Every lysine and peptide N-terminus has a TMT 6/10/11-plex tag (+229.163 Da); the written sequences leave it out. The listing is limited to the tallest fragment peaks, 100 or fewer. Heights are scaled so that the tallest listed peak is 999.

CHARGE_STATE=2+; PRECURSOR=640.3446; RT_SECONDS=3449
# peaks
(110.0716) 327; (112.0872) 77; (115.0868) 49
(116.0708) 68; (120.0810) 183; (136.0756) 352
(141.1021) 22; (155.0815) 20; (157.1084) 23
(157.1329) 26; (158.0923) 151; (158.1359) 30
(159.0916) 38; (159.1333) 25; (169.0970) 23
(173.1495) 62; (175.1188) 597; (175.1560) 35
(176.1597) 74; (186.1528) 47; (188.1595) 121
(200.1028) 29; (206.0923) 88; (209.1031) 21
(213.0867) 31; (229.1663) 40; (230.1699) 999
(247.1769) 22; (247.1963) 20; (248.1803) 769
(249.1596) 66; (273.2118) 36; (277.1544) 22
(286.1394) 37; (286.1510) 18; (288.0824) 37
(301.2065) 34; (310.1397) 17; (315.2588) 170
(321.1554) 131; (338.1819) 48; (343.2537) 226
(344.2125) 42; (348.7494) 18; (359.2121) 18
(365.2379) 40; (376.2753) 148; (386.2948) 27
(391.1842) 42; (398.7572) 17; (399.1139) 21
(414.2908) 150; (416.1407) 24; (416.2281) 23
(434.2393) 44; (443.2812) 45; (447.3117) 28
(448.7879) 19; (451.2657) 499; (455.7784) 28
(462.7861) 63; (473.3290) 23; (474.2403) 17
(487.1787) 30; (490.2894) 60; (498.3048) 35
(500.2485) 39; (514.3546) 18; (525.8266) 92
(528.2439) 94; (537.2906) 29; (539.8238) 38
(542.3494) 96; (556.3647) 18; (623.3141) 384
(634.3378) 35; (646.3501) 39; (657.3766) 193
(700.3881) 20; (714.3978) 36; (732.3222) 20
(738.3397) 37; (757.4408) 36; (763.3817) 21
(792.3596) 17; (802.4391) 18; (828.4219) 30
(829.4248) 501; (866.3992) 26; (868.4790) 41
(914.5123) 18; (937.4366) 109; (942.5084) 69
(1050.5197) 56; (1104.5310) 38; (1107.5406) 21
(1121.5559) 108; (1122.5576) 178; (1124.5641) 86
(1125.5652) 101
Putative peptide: LAQDGDLYR [99%]
Modifications: only the fixed ones
Calculated mass: 1278.6771 Da
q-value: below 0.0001
Protein match: Obscurin (OBSCN, A0A9L0SKN7)
Taxon: Equus caballus
Observed mass: 1278.675 Da
Order not shown by the fragments: none
Assignments:
- 112.0872: imm(R-NH3)
- 136.0756: imm(Y)
- 157.1084: y1-H2O+
- 158.0923: y1-NH3+
- 175.1188: y1+
- 200.1028: internal AQ
- 230.1699: tag ion
- 249.1596: internal LY-CO
- 277.1544: internal LY
- 286.1394: internal GDL
- 288.0824: internal DGD
- 315.2588: a1+
- 321.1554: y2-NH3+
- 338.1819: y2+
- 343.2537: b1+
- 386.2948: a2+
- 414.2908: b2+
- 416.1407: internal QDGD
- 434.2393: y3-NH3+
- 451.2657: y3+
- 514.3546: a3+
- 542.3494: b3+
- 623.3141: y5+
- 657.3766: b4+
- 714.3978: b5+
- 738.3397: y6+
- 829.4248: b6+
- 866.3992: y7+
- 914.5123: a7+
- 937.4366: y8+
- 942.5084: b7+

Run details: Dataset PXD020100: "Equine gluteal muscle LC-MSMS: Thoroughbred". Material from Equus caballus was analysed. Recorded for this sample: strain: Thoroughbred; material: gluteus medius muscle; mixed groups: 5 RER-susceptible and 5 control horses in one TMT11 multiplex. Digest: trypsin. Analysis was carried out on Q Exactive HF.